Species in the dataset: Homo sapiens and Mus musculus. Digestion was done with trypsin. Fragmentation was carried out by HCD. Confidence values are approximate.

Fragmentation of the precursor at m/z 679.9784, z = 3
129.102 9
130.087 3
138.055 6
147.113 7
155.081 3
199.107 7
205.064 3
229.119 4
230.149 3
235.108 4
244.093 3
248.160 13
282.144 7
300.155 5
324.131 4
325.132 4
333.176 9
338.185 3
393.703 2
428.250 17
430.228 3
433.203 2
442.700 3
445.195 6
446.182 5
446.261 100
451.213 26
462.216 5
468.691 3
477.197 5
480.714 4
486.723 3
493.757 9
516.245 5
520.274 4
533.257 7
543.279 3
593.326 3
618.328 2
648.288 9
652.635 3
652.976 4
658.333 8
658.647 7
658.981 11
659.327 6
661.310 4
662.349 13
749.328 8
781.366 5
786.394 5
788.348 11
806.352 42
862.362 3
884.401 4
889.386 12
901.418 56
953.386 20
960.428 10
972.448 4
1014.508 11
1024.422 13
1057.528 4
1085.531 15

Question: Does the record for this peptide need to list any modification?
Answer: Yes. To be listed: carbamidomethylation on C2 and oxidation on M10.

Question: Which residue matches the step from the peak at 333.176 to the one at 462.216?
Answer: The spacing comes out at 129.040. That corresponds to glutamate (E), residue mass 129.043.

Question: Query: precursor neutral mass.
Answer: The neutral mass is 2036.913 Da, from (m/z − 1.00728) × 3.

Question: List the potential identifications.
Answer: LC[+57.0215]RVEQDLAM[+15.9949]GTDAEGEK 0.99

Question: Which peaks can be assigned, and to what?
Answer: y1-18 129.102; y1-17 130.087; y1 147.113; int. M[+15.9949]G 205.064; int. VE 229.119; int. QD 244.093; int. DLA 300.155; y3 333.176; b6^2 393.703; b3 430.228; b7-17^2 442.700; y4-17 445.195; b7^2 451.213; y4 462.216; y9-17^2 468.691; y9^2 477.197; y5 533.257; b9^2 543.279; y6 648.288; b5 658.333; prec-64^3 658.647; prec-64^3 iso1 658.981; y7 749.328; b6 786.394; y8-18 788.348; y8 806.352; b7-17 884.401; y9-64 889.386; b7 901.418; y9 953.386; y10-64 960.428; b8 1014.508; y10 1024.422; b9 1085.531

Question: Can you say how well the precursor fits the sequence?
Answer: Taking 679.9787 as the calculated m/z, the error equals -0.5 ppm.

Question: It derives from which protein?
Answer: Syntaxin-binding protein 1 (STXBP1, P61764, Homo sapiens), residues 365 to 382.

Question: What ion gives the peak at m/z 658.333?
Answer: The signal at m/z 658.333 is annotated b5: the first 5 residues (LCRVE), charge 1+.